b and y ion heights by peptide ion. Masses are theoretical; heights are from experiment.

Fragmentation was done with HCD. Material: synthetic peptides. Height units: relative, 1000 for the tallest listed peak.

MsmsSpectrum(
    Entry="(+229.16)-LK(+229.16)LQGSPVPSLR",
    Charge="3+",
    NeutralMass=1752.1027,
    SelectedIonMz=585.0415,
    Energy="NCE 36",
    msms=[
    (175.119, 600, "y1"),
    (236.648, 20, "y4++"),
    (288.203, 40, "y2"),
    (334.708, 10, "y6++"),
    (343.254, 140, "b1"),
    (350.760, 260, "b2++"),
    (375.235, 20, "y3"),
    (407.302, 230, "b3++"),
    (471.331, 450, "b4++"),
    (472.288, 310, "y4"),
    (499.842, 270, "b5++"),
    (543.358, 740, "b6++"),
    (571.356, 50, "y5"),
    (591.884, 70, "b7++"),
    (641.418, 1000, "b8++"),
    (668.409, 410, "y6"),
    (700.512, 30, "b2"),
    (705.935, 290, "y11++"),
    (733.461, 220, "b10++"),
    (755.441, 110, "y7"),
    (790.003, 210, "b11++"),
    (812.462, 420, "y8"),
    (940.521, 210, "y9"),
    (998.676, 30, "b5"),
    (1053.605, 160, "y10"),
    (1085.708, 70, "b6"),
    (1281.829, 60, "b8")
]
)

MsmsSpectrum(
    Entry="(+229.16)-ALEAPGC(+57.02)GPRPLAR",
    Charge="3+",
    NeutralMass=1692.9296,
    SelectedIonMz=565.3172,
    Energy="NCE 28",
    msms=[
    (175.119, 1000, "y1"),
    (228.650, 30, "y4++"),
    (246.156, 40, "y2"),
    (301.207, 370, "b1"),
    (355.227, 70, "y6++"),
    (383.738, 110, "y7++"),
    (414.291, 140, "b2"),
    (456.293, 250, "y4"),
    (463.753, 40, "y8++"),
    (492.264, 20, "y9++"),
    (540.790, 220, "y10++"),
    (543.334, 620, "b3"),
    (576.309, 920, "y11++"),
    (614.371, 800, "b4"),
    (619.829, 200, "b10++"),
    (640.830, 190, "y12++"),
    (697.372, 300, "y13++"),
    (724.898, 130, "b12++"),
    (760.416, 640, "b13++"),
    (928.476, 50, "b7"),
    (985.497, 30, "b8")
]
)

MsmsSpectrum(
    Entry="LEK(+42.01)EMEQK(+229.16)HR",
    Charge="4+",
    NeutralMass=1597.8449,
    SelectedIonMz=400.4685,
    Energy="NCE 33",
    msms=[
    (156.593, 70, "y2++"),
    (175.119, 560, "y1"),
    (243.134, 120, "b2"),
    (312.178, 190, "y2"),
    (335.222, 310, "y3++"),
    (399.251, 740, "y4++"),
    (413.239, 230, "b3"),
    (452.913, 110, "y8+++"),
    (463.772, 990, "y5++"),
    (529.292, 780, "y6++"),
    (542.282, 190, "b4"),
    (593.814, 1000, "y7++"),
    (678.866, 60, "y8++")
]
)

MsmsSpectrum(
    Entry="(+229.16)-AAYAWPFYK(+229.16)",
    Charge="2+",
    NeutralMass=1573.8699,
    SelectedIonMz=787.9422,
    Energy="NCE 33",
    msms=[
    (301.207, 190, "b1"),
    (372.244, 270, "b2"),
    (376.276, 190, "y1"),
    (392.234, 20, "y4++"),
    (535.308, 300, "b3"),
    (539.339, 130, "y2"),
    (606.345, 610, "b4"),
    (686.407, 60, "y3"),
    (783.460, 1000, "y4"),
    (792.424, 510, "b5"),
    (969.540, 220, "y5"),
    (1036.545, 60, "b7"),
    (1040.577, 140, "y6"),
    (1199.609, 30, "b8"),
    (1203.640, 100, "y7"),
    (1274.677, 90, "y8")
]
)

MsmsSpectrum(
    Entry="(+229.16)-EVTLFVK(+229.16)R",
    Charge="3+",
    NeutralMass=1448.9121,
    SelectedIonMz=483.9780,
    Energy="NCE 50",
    msms=[
    (175.119, 740, "y1"),
    (266.692, 10, "y2++"),
    (316.226, 20, "y3++"),
    (359.213, 1000, "b1"),
    (389.760, 10, "y4++"),
    (446.303, 10, "y5++"),
    (458.281, 660, "b2"),
    (496.826, 20, "y6++"),
    (546.361, 10, "y7++"),
    (559.329, 740, "b3"),
    (631.445, 20, "y3"),
    (672.413, 250, "b4"),
    (778.514, 30, "y4"),
    (819.481, 90, "b5"),
    (891.598, 30, "y5"),
    (918.550, 10, "b6"),
    (992.645, 20, "y6"),
    (1091.714, 10, "y7")
]
)

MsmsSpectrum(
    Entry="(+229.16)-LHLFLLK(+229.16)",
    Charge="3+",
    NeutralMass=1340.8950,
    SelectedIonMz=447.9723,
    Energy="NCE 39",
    msms=[
    (240.660, 210, "b2++"),
    (297.202, 80, "b3++"),
    (343.254, 440, "b1"),
    (370.736, 20, "b4++"),
    (376.276, 410, "y1"),
    (480.313, 1000, "b2"),
    (489.360, 460, "y2"),
    (593.397, 200, "b3"),
    (602.444, 210, "y3"),
    (740.466, 40, "b4"),
    (749.512, 70, "y4")
]
)

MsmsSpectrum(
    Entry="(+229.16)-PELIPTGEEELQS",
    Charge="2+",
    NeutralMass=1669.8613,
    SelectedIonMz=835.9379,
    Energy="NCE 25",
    msms=[
    (234.108, 173, "y2"),
    (347.193, 40, "y3"),
    (456.266, 13, "b2"),
    (569.350, 67, "b3"),
    (682.434, 1000, "b4"),
    (880.534, 67, "b6"),
    (937.556, 40, "b7"),
    (989.442, 93, "y9"),
    (1066.598, 107, "b8"),
    (1195.641, 67, "b9"),
    (1324.683, 160, "b10"),
    (1437.767, 107, "b11")
]
)

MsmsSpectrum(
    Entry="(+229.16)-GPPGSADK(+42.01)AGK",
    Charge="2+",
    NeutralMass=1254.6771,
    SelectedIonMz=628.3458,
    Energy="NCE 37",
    msms=[
    (147.113, 230, "y1"),
    (204.134, 780, "y2"),
    (275.171, 540, "y3"),
    (287.192, 330, "b1"),
    (384.244, 120, "b2"),
    (436.727, 40, "y9++"),
    (445.277, 330, "y4"),
    (485.254, 30, "y10++"),
    (538.319, 140, "b4"),
    (560.304, 80, "y5"),
    (625.351, 210, "b5"),
    (696.388, 270, "b6"),
    (775.394, 40, "y8"),
    (811.415, 1000, "b7"),
    (872.447, 90, "y9"),
    (969.500, 170, "y10"),
    (981.520, 370, "b8"),
    (1052.557, 270, "b9"),
    (1109.579, 120, "b10")
]
)

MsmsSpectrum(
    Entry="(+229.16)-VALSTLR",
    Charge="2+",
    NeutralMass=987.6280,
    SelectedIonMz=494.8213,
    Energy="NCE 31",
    msms=[
    (175.119, 1000, "y1"),
    (288.203, 150, "y2"),
    (329.239, 310, "b1"),
    (389.251, 20, "y3"),
    (400.276, 250, "b2"),
    (476.283, 110, "y4"),
    (513.360, 310, "b3"),
    (589.367, 120, "y5"),
    (600.392, 410, "b4"),
    (660.404, 510, "y6"),
    (701.440, 890, "b5"),
    (814.524, 390, "b6")
]
)

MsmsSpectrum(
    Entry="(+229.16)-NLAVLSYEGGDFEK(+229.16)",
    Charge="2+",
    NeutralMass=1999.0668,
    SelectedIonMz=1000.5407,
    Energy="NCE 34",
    msms=[
    (344.213, 490, "b1"),
    (376.276, 460, "y1"),
    (457.297, 560, "b2"),
    (505.318, 140, "y2"),
    (528.334, 1000, "b3"),
    (627.403, 920, "b4"),
    (652.387, 610, "y3"),
    (740.487, 530, "b5"),
    (767.414, 60, "y4"),
    (824.435, 110, "y5"),
    (827.519, 260, "b6"),
    (881.457, 400, "y6"),
    (990.582, 50, "b7"),
    (1010.499, 220, "y7"),
    (1119.625, 160, "b8"),
    (1173.562, 180, "y8"),
    (1176.646, 30, "b9"),
    (1233.668, 30, "b10"),
    (1260.595, 450, "y9"),
    (1348.695, 160, "b11"),
    (1373.679, 360, "y10"),
    (1472.747, 140, "y11"),
    (1495.763, 30, "b12"),
    (1543.784, 110, "y12"),
    (1624.806, 40, "b13"),
    (1656.868, 30, "y13")
]
)

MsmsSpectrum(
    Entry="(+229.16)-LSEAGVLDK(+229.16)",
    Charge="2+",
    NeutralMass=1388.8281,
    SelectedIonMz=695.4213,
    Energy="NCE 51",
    msms=[
    (343.254, 1000, "b1"),
    (376.276, 870, "y1"),
    (430.286, 700, "b2"),
    (491.303, 130, "y2"),
    (559.329, 960, "b3"),
    (604.387, 100, "y3"),
    (630.366, 540, "b4"),
    (687.387, 660, "b5"),
    (786.456, 50, "b6")
]
)

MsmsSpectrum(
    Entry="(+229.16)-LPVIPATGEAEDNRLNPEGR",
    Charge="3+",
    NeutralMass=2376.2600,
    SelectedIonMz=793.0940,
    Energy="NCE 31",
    msms=[
    (175.119, 40, "y1"),
    (232.140, 140, "y2"),
    (343.254, 490, "b1"),
    (458.236, 50, "y4"),
    (478.257, 290, "y8++"),
    (535.771, 40, "y9++"),
    (539.375, 50, "b3"),
    (572.279, 20, "y5"),
    (635.810, 100, "y11++"),
    (652.460, 170, "b4"),
    (685.363, 20, "y6"),
    (728.842, 10, "y13++"),
    (820.549, 20, "b6"),
    (846.960, 20, "b14++"),
    (863.411, 190, "y16++"),
    (919.953, 40, "y17++"),
    (955.507, 40, "y8"),
    (960.523, 60, "b16++"),
    (969.487, 20, "y18++"),
    (1018.014, 1000, "y19++"),
    (1073.571, 130, "b18++"),
    (1102.081, 30, "b19++"),
    (1107.661, 30, "b9"),
    (1307.741, 10, "b11"),
    (1422.768, 80, "b12")
]
)